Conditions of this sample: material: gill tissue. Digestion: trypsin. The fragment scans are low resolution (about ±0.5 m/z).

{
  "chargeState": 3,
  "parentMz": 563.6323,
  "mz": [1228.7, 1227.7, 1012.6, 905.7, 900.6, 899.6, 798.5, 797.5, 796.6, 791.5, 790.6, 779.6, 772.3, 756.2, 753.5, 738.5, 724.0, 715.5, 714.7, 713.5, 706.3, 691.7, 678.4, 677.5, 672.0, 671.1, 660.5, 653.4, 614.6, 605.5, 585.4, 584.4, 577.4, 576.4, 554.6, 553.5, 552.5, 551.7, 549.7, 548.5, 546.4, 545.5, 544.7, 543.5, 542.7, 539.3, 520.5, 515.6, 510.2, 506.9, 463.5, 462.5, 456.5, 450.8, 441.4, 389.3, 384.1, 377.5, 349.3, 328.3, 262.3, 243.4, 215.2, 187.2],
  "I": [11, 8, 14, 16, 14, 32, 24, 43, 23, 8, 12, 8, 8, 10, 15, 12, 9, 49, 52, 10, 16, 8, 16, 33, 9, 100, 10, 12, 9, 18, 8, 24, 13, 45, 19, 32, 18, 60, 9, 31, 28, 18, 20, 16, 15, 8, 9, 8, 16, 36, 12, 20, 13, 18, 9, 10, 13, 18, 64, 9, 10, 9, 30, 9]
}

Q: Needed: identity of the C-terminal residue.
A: Arginine, symbol R.

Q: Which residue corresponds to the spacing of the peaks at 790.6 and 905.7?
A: The difference is 115.1, which corresponds to aspartate (D), residue mass 115.0.

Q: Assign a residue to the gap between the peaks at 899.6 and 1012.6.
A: Taking the difference yields 113.0, in agreement with leucine or isoleucine (L/I), residue mass 113.1.

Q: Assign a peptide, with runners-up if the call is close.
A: LEGGNLSLDLTNISSR
Reliability: 99%

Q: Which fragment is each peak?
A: 215.2 a2+, 262.3 y2+, 349.3 y3+, 441.4 b9-H2O++, 462.5 y4+, 506.9 b10++, 510.2 y9++, 548.5 b11-H2O++, 553.5 y10++, 576.4 y5+, 577.4 y5+ M+1, 584.4 b6+, 585.4 b6+ M+1, 605.5 b12-H2O++, 614.6 b12++, 653.4 b7-H2O+, 671.1 b13++, 677.5 y6+, 678.4 y6+ M+1, 714.7 b14++, 724.0 y14++, 790.6 y7+, 791.5 y7+ M+1, 899.6 b9+, 900.6 b9+ M+1, 905.7 y8+, 1012.6 b10+, 1227.7 b12+

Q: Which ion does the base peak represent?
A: Identity of m/z 671.1: b13++ - the first 13 residues (LEGGNLSLDLTNI), charge 2+.